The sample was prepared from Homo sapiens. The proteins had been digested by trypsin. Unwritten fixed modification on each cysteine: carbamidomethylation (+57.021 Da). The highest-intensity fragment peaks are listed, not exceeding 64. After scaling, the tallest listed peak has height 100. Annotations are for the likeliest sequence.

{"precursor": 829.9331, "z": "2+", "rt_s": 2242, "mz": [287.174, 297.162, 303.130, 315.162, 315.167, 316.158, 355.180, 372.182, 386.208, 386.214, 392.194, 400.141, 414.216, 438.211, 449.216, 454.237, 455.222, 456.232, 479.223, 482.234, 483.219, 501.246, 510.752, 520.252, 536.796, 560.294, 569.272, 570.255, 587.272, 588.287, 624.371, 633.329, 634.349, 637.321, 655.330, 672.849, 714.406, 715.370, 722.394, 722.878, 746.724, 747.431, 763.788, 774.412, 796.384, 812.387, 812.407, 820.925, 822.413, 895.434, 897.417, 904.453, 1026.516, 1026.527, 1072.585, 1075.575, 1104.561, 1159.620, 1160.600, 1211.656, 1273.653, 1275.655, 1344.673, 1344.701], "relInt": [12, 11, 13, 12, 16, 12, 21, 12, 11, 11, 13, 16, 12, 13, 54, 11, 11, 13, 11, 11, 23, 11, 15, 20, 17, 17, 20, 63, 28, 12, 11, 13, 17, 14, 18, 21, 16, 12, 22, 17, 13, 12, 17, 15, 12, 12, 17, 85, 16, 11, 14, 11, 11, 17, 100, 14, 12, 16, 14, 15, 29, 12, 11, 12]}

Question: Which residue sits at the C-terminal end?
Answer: K, lysine.

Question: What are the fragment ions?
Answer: 287.174 -> a3, 315.167 -> b3, 386.208 -> b4, 392.194 -> y3, 449.216 -> y4, 482.234 -> b5-H2O, 483.219 -> b5-NH3, 520.252 -> y5, 536.796 -> y10^2+, 569.272 -> b6-H2O, 570.255 -> b6-NH3, 587.272 -> b6, 624.371 -> int. PQTLLA, 633.329 -> y6, 637.321 -> y12^2+, 672.849 -> y13^2+, 722.394 -> y14^2+, 812.387 -> b8, 820.925 -> parent-H2O^2+, 895.434 -> b9-H2O, 1026.516 -> b10, 1072.585 -> y10, 1159.620 -> y11, 1273.653 -> y12, 1344.701 -> y13

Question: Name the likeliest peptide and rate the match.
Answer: NTVANSPQTLLAGMNK
Confidence in the match: 0.99

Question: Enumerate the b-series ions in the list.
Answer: b3, b4, b6, b8 and b10.